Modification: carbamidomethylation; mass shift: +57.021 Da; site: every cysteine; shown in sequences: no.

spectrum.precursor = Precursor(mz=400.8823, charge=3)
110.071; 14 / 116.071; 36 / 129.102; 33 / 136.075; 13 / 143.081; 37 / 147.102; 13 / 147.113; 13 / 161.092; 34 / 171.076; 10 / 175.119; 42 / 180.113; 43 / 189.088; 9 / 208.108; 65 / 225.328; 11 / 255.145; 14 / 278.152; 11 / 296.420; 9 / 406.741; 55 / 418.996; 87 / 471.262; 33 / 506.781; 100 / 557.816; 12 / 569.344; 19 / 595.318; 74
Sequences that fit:
- STAESRPTVPR (firm)
Modified residues: none | Elemental formula: C49H85N17O18 | Calculated monoisotopic mass: 1199.6258 Da | Precursor error: -0.6 ppm | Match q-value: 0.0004 | Observed mass: 1199.625 Da | Order taken from the database: S1-T2, S5-R6, P7-P10
Assigned peaks:
a2	161.092
b2-H2O	171.076
y1	175.119
b2	189.088
y2-NH3	255.145
y7^2+	406.741
y8^2+	471.262
y9^2+	506.781
y5	569.344

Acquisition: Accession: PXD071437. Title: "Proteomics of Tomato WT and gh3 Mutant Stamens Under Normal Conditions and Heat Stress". Derived from Solanum lycopersicum. The sample: strain: Micro-Tom; material: stamens from 10 mm floral buds. The protease here was trypsin. The data come from Q Exactive.